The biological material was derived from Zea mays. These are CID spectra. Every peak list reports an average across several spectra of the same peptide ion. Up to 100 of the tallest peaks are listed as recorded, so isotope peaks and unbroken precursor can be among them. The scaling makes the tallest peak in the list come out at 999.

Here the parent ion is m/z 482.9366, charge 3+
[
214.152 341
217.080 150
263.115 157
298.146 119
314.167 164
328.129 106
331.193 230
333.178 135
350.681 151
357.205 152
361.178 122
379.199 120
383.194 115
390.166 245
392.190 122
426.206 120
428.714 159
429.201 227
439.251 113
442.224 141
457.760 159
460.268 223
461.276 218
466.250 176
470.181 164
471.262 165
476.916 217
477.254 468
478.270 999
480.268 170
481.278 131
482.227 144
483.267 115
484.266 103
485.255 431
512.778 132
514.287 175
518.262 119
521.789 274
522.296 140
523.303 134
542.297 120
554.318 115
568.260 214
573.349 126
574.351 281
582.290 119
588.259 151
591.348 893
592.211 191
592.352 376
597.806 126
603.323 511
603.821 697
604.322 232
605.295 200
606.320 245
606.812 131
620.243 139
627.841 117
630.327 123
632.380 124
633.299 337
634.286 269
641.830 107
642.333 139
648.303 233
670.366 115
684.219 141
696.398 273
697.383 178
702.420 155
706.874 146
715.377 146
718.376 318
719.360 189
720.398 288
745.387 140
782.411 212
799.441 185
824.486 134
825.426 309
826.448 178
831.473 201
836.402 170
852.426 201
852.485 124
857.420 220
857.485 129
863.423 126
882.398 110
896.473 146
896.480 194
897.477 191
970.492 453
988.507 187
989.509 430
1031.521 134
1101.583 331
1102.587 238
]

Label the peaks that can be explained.
460.268 [y4]; 573.349 [y5 +I]; 799.441 [y7 +PE]; 478.270 [y8²⁺ +R]; 521.789 [y9²⁺ +S]; 603.323 [y10²⁺ +Y]; 745.387 [b6]; 782.411 [y7-NH3]; 512.778 [y9-H2O²⁺]; 630.327 [b5-H2O]; 428.714 [b7-H2O²⁺]; 429.201 [b7-NH3²⁺]; 970.492 [b8-NH3]; 485.255 [b8-H2O²⁺]; 606.320 [b10-H2O²⁺]; 606.812 [b10-NH3²⁺]; 641.830 [b11-H2O²⁺]; 214.152 [a2]; 477.254 [precursor-NH3³⁺]; 314.167 [int LEA]; 383.194 [int RPE]; 522.296 [y9²⁺ M+1]; 603.821 [y10²⁺ M+1]; 604.322 [y10²⁺ M+2]; 642.333 [b11-H2O²⁺ M+1]

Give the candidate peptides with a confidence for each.
- QLYSRPEILEAK | secure, 99%

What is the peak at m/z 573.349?
m/z 573.349 is labelled y5, which refers to the last 5 residues (ILEAK), charge 1+.